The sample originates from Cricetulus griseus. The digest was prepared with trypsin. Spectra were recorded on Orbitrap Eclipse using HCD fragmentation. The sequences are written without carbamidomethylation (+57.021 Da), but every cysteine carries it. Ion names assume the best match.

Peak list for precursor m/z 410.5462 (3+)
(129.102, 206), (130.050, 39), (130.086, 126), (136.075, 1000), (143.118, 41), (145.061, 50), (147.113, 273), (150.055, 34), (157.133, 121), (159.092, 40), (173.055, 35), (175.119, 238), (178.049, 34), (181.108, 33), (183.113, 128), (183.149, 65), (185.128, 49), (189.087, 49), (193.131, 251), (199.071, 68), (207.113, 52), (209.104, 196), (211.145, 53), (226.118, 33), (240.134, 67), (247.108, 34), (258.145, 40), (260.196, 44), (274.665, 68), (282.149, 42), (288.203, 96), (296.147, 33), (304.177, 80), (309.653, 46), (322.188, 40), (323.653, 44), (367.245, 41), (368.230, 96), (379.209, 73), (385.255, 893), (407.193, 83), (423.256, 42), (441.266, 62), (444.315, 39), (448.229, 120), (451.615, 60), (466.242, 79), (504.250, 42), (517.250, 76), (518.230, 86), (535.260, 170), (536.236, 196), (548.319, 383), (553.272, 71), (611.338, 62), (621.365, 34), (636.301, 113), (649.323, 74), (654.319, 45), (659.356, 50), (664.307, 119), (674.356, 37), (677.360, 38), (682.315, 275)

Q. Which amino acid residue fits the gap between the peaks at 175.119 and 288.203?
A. A residue mass of 113.084, that of leucine or isoleucine (L/I), matches the observed gap of 113.084.

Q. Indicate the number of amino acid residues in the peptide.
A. 11 residues.

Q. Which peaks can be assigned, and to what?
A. [(175.119, "y_1"), (288.203, "y_2"), (385.255, "y_3"), (193.131, "y_3²⁺"), (548.319, "y_4"), (274.665, "y_4²⁺"), (677.360, "y_5"), (209.104, "b_2"), (322.188, "b_3"), (379.209, "b_4"), (466.242, "b_5"), (553.272, "b_6"), (682.315, "b_7"), (367.245, "y_3-H2O"), (368.230, "y_3-NH3"), (659.356, "y_5-H2O"), (304.177, "b_3-H2O"), (448.229, "b_5-H2O"), (535.260, "b_6-H2O"), (664.307, "b_7-H2O"), (181.108, "a_2"), (654.319, "a_7"), (145.061, "GS internal"), (157.133, "AL-CO internal"), (183.149, "PI-CO internal"), (185.128, "AL internal"), (211.145, "PI internal"), (240.134, "LGS-H2O internal"), (258.145, "LGS internal"), (136.075, "immonium Y")]

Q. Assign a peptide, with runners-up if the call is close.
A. HALGSSEYPIR
Confidence: secure, 99%
Other possibilities: none found

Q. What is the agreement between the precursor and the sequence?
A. The calculated value is m/z 410.5473, and the resulting error is -2.7 ppm.

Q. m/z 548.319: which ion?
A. Ion y_4 is the peak at m/z 548.319: the last 4 residues (YPIR), charge 1+.

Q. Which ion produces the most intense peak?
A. m/z 136.075 is due to immonium Y, that is, the immonium ion of tyrosine.

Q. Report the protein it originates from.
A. Galactokinase (I79_014328, G3HTU8), residues 234 to 244; the same sequence is also encoded elsewhere (other genes: 1).